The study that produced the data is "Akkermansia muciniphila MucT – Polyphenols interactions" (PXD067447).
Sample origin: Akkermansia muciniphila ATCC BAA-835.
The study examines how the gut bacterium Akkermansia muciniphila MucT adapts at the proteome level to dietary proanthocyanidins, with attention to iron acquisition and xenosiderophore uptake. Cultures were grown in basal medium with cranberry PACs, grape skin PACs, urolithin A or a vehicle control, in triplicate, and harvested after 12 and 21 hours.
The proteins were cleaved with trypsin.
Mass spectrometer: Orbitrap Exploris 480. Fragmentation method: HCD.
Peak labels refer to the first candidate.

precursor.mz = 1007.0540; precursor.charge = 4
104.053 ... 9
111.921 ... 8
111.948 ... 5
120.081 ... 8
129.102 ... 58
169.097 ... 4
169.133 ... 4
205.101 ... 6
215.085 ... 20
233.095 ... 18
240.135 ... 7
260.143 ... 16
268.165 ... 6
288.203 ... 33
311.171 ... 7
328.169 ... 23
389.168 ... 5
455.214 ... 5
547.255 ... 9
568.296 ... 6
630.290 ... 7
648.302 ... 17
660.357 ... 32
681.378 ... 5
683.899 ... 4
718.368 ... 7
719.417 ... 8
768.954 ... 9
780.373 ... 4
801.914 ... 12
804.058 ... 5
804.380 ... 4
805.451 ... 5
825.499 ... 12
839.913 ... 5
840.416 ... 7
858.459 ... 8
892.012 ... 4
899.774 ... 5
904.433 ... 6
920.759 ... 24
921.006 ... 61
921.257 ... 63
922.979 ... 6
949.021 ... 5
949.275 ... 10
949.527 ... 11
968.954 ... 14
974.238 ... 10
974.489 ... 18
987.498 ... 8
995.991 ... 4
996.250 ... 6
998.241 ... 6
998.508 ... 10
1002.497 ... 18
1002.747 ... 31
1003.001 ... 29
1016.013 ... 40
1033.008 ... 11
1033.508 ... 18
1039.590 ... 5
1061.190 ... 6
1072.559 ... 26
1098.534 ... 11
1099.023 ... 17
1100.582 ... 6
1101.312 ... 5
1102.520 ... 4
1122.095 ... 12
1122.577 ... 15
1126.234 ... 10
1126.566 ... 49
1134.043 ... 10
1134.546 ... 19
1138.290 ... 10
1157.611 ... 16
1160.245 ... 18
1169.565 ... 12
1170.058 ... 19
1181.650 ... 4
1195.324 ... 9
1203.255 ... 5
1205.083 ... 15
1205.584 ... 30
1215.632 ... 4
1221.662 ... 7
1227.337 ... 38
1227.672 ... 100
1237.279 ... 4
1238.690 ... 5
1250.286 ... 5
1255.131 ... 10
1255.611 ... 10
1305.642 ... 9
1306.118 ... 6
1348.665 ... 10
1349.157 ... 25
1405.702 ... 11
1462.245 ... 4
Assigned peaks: 288.20 y2 +LR, 858.46 y8, 660.36 y12²⁺, 801.91 y15²⁺ +PAD, 922.98 y17²⁺ +EL, 987.50 y18²⁺ +E, 1016.01 y19²⁺ +G, 1072.56 y20²⁺ +L, 1122.10 y21²⁺ +V, 1157.61 y22²⁺ +A, 1221.66 y23²⁺ +K, 1100.58 y31³⁺, 1138.29 y32³⁺ +L, 1227.34 y35³⁺ +PGI, 920.76 y35⁴⁺, 949.02 y36⁴⁺ +I, 233.10 b2 +MT, 892.01 b17²⁺, 998.51 y10-H2O, 215.09 b2-H2O, 328.17 b3-H2O, 205.10 a2, 268.17 int. IPG, 104.05 immonium M, 120.08 immonium F, 921.01 y35⁴⁺ isotope, 921.26 y35⁴⁺ 2nd isotope, 949.28 y36⁴⁺ isotope, 949.53 y36⁴⁺ 2nd isotope, 1227.67 y35³⁺ isotope
Putative peptide: MTIPGILEEKLSSALKAVLGEELPADFRASVTPSADLR
Certainty: probable
Modifications: none
Molecular formula: C178H298N46O57S
Bond coverage: 15 of 37
Organism: Akkermansia muciniphila
Precursor neutral mass: 4024.187 Da
Order not shown by the fragments: M1-T2, P4-I6, E8-L15, E22-L23, P24-D26, F27-S30, V31-D36, L37-R38